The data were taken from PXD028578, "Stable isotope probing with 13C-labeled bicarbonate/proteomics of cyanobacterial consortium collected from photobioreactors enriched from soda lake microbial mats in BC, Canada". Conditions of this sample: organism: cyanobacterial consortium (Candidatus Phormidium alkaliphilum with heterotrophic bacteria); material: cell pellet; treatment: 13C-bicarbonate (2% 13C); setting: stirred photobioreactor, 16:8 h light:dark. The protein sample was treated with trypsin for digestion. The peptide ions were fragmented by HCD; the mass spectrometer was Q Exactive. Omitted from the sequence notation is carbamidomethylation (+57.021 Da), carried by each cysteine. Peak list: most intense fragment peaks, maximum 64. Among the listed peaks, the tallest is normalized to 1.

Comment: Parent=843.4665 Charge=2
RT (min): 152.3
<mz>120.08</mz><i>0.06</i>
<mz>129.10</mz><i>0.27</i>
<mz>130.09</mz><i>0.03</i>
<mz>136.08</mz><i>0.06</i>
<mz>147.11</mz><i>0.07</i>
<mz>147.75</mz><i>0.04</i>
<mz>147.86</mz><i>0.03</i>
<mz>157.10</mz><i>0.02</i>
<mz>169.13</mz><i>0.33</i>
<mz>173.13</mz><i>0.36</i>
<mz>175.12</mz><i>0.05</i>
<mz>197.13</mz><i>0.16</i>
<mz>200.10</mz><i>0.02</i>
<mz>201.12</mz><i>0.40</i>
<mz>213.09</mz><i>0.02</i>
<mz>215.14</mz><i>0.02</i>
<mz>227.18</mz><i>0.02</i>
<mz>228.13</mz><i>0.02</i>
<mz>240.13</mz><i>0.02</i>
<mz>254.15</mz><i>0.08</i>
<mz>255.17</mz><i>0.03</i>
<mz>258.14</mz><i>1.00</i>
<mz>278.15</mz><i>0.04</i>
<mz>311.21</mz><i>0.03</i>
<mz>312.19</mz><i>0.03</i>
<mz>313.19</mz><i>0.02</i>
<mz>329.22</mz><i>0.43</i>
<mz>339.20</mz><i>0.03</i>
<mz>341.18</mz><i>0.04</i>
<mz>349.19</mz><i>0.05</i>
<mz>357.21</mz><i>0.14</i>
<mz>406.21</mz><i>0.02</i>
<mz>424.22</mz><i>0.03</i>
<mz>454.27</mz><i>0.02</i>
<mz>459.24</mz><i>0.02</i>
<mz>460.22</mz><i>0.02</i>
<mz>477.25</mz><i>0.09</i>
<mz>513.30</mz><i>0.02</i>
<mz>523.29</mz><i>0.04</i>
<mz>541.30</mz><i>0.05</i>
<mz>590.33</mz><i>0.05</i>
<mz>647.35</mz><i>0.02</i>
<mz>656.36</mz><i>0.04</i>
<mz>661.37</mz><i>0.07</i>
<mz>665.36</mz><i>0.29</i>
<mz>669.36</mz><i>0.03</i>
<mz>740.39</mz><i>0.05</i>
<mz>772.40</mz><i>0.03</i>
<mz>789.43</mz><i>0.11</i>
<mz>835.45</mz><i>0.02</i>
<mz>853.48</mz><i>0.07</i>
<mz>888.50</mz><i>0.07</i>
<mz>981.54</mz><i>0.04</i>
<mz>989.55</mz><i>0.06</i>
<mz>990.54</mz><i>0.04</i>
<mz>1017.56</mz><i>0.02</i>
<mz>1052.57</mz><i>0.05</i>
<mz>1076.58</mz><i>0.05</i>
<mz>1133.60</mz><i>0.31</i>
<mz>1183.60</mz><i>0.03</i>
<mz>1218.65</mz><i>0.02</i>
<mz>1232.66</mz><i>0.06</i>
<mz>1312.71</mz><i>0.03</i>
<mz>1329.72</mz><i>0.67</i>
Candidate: SLGVPVGSTVQAIQAMK, 99%
Mods: none
Elemental formula: C73H128N20O23S
Calculated monoisotopic mass: 1684.9182 Da
Explained intensity: 86%
Cleavages seen: 15 of 16
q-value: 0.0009
Specificity: one end was not made by the enzyme
Annotated peaks:
147.11 y1
278.15 y2
349.19 y3
477.25 y4
590.33 y5
661.37 y6
789.43 y7
888.50 y8
989.55 y9
1076.58 y10
1133.60 y11
1232.66 y12
1329.72 y13
665.36 y13++
201.12 b2
258.14 b3
357.21 b4
454.27 b5
129.10 y1-H2O
130.09 y1-NH3
459.24 y4-H2O
460.22 y4-NH3
772.40 y7-NH3
656.36 y13-H2O++
240.13 b3-H2O
339.20 b4-H2O
173.13 a2
329.22 a4
157.10 int. GV
169.13 int. VP-CO
197.13 int. VP
200.10 int. QA
228.13 int. VQ
254.15 int. GVP
313.19 int. QAI
341.18 int. PVGS
541.30 int. PVGSTV